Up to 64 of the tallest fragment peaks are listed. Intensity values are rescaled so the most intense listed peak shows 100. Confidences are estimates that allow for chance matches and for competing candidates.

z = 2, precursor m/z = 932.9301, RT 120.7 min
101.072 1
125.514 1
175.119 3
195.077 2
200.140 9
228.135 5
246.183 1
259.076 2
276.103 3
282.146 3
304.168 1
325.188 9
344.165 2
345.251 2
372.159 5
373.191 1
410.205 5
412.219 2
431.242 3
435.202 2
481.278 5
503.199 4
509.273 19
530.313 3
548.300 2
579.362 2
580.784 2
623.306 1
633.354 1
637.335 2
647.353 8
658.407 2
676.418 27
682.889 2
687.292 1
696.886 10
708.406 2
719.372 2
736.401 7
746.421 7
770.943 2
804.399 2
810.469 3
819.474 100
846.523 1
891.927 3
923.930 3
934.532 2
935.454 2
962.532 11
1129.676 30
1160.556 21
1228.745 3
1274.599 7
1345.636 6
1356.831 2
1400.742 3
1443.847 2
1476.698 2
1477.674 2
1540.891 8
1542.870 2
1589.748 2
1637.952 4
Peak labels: 101.07 is a1; 175.12 is y1; 259.08 is b2-NH3; 276.10 is b2; 304.17 is y2; 372.16 is b3-NH3; 435.20 is y3; 503.20 is b4-NH3; 580.78 is y9++; 687.29 is b6-H2O; 804.40 is y6; 923.93 is precursor-H2O++; 935.45 is y7; 1160.56 is y9; 1274.60 is y10; 1345.64 is y11; 1476.70 is y12; 1589.75 is y13
ID: QM[Oxidation]IMANPQMQQLMER
Match probability: 99%
Modifications: oxidation on M2 | Error: -0.4 ppm | Backbone bonds with an ion: 10 of 14 | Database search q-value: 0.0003
Probable co-eluting peptide: NLPPSGAVPVSGIPPHVVK (2+, m/z 933.04): 228.14 is b2; 246.18 is y2; 325.19 is b3; 345.25 is y3; 509.27 is b5; 579.36 is y5; 637.34 is b7; 676.42 is y6; 736.40 is b8; 846.52 is y8; 1129.68 is y11; 1228.75 is y12; 1540.89 is y16

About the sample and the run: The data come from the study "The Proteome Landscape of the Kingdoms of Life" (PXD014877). The sample: organism: Gallus gallus; fraction: high-pH fraction 7. Protease used: trypsin. How were the spectra acquired? On Q Exactive, using HCD.